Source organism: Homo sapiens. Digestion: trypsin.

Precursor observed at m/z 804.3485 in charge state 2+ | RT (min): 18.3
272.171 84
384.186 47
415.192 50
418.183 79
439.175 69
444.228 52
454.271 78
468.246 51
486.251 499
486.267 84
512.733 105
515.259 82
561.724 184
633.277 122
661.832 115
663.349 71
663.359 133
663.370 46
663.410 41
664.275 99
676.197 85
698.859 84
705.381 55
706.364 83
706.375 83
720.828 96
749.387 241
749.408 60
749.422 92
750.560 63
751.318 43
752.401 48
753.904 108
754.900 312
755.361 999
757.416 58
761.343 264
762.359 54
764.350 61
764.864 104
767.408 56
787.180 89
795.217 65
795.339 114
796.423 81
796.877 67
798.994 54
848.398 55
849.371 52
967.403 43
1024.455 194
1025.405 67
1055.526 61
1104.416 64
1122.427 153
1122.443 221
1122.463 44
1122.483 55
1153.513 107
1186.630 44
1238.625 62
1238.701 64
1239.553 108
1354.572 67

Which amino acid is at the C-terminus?
It is arginine (R).

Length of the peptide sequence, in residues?
Number of residues: 13.

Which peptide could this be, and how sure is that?
VKEEPPS[Phospho]PPQS[Phospho]PR
Probability: 99%

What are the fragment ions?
[(272.17, "y2"), (439.18, "y3"), (664.28, "y5"), (761.34, "y6"), (1025.41, "y8"), (1122.44, "y9"), (561.72, "y9++"), (486.25, "b4"), (663.36, "y6-H3PO4"), (1104.42, "y9-H2O"), (1153.51, "y10-H3PO4"), (468.25, "b4-H2O"), (749.39, "b7-H3PO4"), (1024.46, "b9-NH3"), (512.73, "b9-NH3++"), (755.36, "precursor-H3PO4++"), (795.34, "precursor-H2O++")]